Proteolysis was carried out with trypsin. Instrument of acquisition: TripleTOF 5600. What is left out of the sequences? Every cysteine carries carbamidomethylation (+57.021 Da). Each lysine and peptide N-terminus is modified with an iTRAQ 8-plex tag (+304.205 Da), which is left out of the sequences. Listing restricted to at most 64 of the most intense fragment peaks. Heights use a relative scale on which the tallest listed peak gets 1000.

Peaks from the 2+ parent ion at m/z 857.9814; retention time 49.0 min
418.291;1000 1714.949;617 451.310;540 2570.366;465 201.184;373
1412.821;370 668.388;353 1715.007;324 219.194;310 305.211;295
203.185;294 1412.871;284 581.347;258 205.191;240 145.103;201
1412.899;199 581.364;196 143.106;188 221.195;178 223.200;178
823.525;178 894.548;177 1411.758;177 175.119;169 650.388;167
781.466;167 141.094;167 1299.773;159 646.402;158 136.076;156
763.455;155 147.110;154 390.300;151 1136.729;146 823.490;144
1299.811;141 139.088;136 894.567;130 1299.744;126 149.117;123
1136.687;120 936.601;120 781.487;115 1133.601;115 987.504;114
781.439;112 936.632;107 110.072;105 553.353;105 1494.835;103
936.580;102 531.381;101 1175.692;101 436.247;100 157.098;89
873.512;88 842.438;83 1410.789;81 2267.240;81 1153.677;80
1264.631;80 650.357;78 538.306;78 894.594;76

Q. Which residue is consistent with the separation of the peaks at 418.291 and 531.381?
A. Delta = 113.090; match: leucine or isoleucine (L/I) (residue mass 113.084).

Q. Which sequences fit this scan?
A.
1. ILDNLMEMK (0.99)

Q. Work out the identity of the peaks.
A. 418.291 b(1), 1714.949 precursor, 451.310 y(1), 305.211 tag ion, 646.402 b(3), 390.300 a(1), 1133.601 b(7), 531.381 b(2), 873.512 b(5), 842.438 y(4), 1264.631 b(8)

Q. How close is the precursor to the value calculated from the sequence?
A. Against the calculated m/z of 857.9882, the error is -7.9 ppm.